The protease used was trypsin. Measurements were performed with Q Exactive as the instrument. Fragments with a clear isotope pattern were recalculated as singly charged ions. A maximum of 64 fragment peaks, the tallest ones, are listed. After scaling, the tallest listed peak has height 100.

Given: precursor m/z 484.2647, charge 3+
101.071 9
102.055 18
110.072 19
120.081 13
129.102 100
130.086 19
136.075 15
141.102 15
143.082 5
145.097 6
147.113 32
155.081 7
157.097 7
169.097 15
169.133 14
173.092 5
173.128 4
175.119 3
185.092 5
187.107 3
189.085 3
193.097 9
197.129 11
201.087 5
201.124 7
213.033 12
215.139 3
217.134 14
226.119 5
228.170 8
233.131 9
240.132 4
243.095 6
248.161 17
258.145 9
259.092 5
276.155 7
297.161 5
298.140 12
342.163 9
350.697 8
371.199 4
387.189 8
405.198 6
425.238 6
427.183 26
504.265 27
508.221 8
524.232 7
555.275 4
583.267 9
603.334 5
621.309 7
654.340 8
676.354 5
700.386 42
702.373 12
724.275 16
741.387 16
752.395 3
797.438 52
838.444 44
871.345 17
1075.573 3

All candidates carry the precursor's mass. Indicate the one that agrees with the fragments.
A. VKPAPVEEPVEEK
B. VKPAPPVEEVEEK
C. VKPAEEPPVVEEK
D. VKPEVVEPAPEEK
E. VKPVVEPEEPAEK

C

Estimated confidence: near certain
Explained peaks:
mz,ion
102.06,imm E
129.10,y1-H2O
130.09,y1-NH3
147.11,y1
228.17,b2
258.15,y2-H2O
276.16,y2
298.14,int(PAE)
350.70,y6++
387.19,y3-H2O
405.20,y3
425.24,int(PVVE)
427.18,int(PAEE)
504.27,y4
524.23,int(PAEEP)
555.28,y10-NH3++
603.33,y5
654.34,b6
676.35,y12++
700.39,y6
797.44,y7